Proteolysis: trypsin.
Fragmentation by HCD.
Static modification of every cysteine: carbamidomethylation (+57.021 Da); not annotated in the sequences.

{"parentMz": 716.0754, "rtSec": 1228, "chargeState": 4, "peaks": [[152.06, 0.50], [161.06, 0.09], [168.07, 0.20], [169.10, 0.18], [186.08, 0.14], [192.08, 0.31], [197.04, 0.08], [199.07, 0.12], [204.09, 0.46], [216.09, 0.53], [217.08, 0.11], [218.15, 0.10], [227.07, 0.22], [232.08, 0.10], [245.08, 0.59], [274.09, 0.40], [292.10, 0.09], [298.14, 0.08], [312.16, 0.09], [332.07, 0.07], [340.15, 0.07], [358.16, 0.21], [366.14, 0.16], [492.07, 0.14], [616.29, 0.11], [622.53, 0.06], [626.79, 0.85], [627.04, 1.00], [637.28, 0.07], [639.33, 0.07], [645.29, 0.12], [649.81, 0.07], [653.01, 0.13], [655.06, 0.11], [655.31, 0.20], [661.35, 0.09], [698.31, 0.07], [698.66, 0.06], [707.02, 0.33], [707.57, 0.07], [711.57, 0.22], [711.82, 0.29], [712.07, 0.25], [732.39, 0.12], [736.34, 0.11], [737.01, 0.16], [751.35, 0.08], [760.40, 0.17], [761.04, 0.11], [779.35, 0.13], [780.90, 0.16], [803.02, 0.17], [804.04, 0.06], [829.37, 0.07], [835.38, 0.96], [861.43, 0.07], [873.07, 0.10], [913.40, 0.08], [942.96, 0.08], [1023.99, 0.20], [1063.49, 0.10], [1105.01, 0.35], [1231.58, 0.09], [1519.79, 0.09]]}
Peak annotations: y24++++ isotope at 627.04, y24+++ at 835.38, y24++++ at 626.79, b2+ at 245.08, precursor-NH3++++ at 711.82, precursor-NH3++++ isotope at 712.07, precursor-H2O++++ at 711.57, b2-H2O+ at 227.07, b3+ at 358.16, y25++++ isotope at 655.31, y23+++ at 803.02, y22+++ at 779.35, y7+ at 732.39, y12++ at 616.29, a2+ at 217.08, y21+++ at 736.34, y25++++ at 655.06, y25+++ at 873.07, y10+ at 1063.49, y2+ at 218.15, y6+ at 661.35, y12+ at 1231.58, int(PAE) at 298.14, y8+ at 861.43, b6-H2O+ at 637.28, y20+++ at 698.31, b3-H2O+ at 340.15
Interpretation: EDLPAENGETKTEESPASDEAGEKEAK (prob. 90%)
PTMs: none | Elemental formula: C116H185N31O53 | Monoisotopic mass: 2860.2734 Da | Matched intensity: 51%